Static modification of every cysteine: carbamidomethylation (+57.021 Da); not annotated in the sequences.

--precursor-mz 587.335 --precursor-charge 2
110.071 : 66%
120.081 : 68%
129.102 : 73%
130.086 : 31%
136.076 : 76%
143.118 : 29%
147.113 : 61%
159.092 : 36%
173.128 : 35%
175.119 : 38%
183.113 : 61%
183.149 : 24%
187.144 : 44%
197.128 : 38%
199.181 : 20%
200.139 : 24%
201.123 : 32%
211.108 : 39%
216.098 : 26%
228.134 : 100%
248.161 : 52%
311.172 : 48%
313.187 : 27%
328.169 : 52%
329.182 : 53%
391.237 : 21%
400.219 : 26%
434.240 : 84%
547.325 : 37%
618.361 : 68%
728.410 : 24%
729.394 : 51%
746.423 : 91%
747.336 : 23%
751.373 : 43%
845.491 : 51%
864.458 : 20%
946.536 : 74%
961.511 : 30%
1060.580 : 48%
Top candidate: INTVQALWTK
Est. probability: 99%
Elemental formula: C54H88N14O15
Calculated monoisotopic mass: 1172.6554 Da
Explained intensity: 68%
Backbone bonds with an ion: 9 of 9
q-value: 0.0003
Precursor neutral mass: 1172.655 Da
Order taken from the database: none
Labelled peaks:
147.113 → y(1)
248.161 → y(2)
434.240 → y(3)
547.325 → y(4)
618.361 → y(5)
746.423 → y(6)
845.491 → y(7)
946.536 → y(8)
1060.580 → y(9)
228.134 → b(2)
329.182 → b(3)
129.102 → y(1)-H2O
130.086 → y(1)-NH3
728.410 → y(6)-H2O
729.394 → y(6)-NH3
211.108 → b(2)-NH3
311.172 → b(3)-H2O
200.139 → a(2)
173.128 → internal TV-CO
183.113 → internal TV-H2O
201.123 → internal TV
216.098 → internal NT
313.187 → internal QAL
400.219 → internal TVQA
159.092 → W immonium

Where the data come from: The enzyme used for digestion was trypsin. The spectra come from Orbitrap Exploris 480, and fragmentation was by HCD.